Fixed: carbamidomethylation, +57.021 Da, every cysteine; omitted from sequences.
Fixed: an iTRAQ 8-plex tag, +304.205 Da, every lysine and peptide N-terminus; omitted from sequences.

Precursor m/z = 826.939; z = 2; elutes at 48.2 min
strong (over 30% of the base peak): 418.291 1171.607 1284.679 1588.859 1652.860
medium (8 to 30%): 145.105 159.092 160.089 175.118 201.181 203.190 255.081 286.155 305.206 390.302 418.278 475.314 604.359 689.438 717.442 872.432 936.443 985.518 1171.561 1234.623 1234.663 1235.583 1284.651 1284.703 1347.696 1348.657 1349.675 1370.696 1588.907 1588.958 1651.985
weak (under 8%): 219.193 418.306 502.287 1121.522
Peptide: LGELPSWIMM(+15.99)R, probability 50% / LGELPSWIM(+15.99)MR, probability 45%
Same sequence; the site is what is uncertain.
From protein: ATP synthase F(0) complex subunit f, mitochondrial (Atp5mf, P56135) | Protein positions: 17-27 | Taxon: Mus musculus | Measured neutral mass: 1651.863 Da
Explained peaks (best match): y1 175.118, y7 936.443, y10 1235.583, b1 418.291, b2 475.314, b3 604.359, b4 717.442, a1 390.302, imm W 159.092

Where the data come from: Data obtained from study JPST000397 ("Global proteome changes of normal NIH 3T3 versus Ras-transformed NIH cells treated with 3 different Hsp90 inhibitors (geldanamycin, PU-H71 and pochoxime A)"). The sample analysed here came from Mus musculus. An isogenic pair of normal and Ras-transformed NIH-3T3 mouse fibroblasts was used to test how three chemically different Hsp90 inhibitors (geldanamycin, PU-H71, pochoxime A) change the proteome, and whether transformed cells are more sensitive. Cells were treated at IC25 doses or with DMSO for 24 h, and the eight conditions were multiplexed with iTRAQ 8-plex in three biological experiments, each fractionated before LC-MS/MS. Sample details: material: cultured fibroblast cells; time: 24 h treatment; medium: DMEM with 10% fetal bovine serum; mixed in run: normal NIH-3T3 and Ras-transformed NIH-3T3 cells treated with vehicle (DMSO), geldanamycin, PU-H71 or pochoxime A. Protease for the digest: trypsin. For these measurements the instrument was TripleTOF 5600.